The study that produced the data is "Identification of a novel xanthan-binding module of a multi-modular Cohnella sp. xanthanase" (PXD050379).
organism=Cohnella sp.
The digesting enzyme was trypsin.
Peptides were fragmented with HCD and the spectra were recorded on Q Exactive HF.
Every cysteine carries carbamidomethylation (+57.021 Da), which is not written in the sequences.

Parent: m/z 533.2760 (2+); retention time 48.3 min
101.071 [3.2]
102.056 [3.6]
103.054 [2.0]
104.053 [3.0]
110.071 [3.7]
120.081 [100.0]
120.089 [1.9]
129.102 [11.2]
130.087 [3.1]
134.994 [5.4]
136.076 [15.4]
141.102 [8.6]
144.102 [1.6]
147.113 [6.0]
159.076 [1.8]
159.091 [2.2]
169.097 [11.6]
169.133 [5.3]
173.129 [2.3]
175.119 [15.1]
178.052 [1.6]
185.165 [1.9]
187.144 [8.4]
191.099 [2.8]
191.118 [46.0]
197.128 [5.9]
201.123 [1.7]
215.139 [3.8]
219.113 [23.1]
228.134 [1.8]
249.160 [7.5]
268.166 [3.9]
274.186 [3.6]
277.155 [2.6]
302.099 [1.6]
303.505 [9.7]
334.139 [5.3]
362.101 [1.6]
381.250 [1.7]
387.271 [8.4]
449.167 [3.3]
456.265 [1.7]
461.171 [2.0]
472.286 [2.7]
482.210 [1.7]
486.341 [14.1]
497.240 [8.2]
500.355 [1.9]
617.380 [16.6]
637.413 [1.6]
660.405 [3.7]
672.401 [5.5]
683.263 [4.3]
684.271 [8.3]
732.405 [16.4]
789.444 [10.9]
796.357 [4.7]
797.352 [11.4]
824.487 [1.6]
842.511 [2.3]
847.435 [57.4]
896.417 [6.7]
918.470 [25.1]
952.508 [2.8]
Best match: FADDMVIVR 0.99
PTMs: none
Molecular formula: C47H76N12O14S
Precursor mass error: +4.7 ppm
Cleavages seen: 8 of 8
Source protein: DNA-directed RNA polymerase subunit beta (rpoB, A0ABT6T956)
Protein positions: 584-592
Measured neutral mass: 1064.537 Da
Residues whose order the peaks leave open: none
Fragment assignments: M immonium (104.053); F immonium (120.081); y1 (175.119); a2 (191.118); b2 (219.113); y2 (274.186); internal-ADD (302.099); b3 (334.139); internal-DDM (362.101); y3 (387.271); b4 (449.167); internal-DDMV (461.171); y4 (486.341); y5 (617.380); y6 (732.405); y7 (847.435); y8 (918.470)